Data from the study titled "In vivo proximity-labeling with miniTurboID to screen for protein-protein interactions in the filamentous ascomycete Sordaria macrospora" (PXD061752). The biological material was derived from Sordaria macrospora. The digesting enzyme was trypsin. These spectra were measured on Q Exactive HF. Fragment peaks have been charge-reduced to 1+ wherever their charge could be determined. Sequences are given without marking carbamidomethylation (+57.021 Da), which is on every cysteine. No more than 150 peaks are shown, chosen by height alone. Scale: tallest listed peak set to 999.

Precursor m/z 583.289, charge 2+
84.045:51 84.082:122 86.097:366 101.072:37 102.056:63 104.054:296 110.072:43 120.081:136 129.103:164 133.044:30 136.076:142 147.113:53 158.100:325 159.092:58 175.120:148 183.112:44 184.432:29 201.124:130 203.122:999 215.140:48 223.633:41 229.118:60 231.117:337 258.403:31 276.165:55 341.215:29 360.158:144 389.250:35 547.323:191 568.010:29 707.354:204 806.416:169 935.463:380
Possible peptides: {"MVEVCGTITR": "99%"}
Theoretical neutral mass: 1164.5631 Da | Matched intensity: 74% | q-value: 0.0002 | Precursor neutral mass: 1164.563 Da
Peak assignments:
a2	203.122
y8	935.463
L/I immonium	86.097
b2	231.117
M immonium	104.054
y6	707.354
y5	547.323
y7	806.416
y1	175.120
b3	360.158
VE-CO internal	201.124
E immonium	102.056
VE internal	229.118
y2	276.165
E-H2O immonium	84.045
TI internal	215.140
y3	389.250
C(cam) immonium	133.044